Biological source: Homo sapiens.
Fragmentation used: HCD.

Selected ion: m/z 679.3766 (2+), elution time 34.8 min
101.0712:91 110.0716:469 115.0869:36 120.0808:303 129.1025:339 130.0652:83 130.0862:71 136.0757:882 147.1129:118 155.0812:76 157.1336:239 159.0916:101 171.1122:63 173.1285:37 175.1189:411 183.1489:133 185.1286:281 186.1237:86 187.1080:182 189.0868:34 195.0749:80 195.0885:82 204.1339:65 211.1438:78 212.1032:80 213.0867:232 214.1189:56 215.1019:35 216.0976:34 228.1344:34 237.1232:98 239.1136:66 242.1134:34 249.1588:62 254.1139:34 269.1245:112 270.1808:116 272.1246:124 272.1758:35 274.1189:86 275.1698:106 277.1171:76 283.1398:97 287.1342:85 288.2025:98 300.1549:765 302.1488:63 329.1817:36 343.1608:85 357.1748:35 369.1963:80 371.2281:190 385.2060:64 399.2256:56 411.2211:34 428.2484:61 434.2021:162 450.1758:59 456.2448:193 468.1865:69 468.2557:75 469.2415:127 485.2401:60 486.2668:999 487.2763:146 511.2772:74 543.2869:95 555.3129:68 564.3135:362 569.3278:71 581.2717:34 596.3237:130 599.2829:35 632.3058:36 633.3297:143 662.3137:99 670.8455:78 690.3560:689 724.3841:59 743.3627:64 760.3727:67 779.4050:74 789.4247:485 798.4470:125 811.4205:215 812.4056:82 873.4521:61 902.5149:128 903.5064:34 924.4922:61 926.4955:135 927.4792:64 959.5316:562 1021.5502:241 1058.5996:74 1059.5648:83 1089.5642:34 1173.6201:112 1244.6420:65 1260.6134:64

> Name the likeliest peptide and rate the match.
IADVGLVGFPNAGK (confidence 99%)

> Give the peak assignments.
imm F (120.0808); y1-H2O (129.1025); y1-NH3 (130.0862); y1 (147.1129); a2 (157.1336); int GL (171.1122); b2 (185.1286); y2-H2O (186.1237); y2-NH3 (187.1080); y2 (204.1339); int PN (212.1032); int DV (215.1019); int VGL (270.1808); int DVG (272.1246); y3 (275.1698); int PNA (283.1398); b3 (300.1549); int GFP (302.1488); int ADVG (343.1608); a4 (371.2281); int DVGL (385.2060); b4 (399.2256); a5 (428.2484); b5 (456.2448); y5-NH3 (469.2415); y5 (486.2668); b6 (569.3278); y6 (633.3297); y7 (690.3560); y8 (789.4247); y9 (902.5149); y10 (959.5316); y11 (1058.5996); y12 (1173.6201)

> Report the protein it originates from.
GTP-binding protein 10 (GTPBP10, A4D1E9), residues 148 to 161.

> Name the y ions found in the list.
y1, y2, y3, y5, y6, y7, y8, y9, y10, y11 and y12.

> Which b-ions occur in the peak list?
b2, b3, b4, b5 and b6.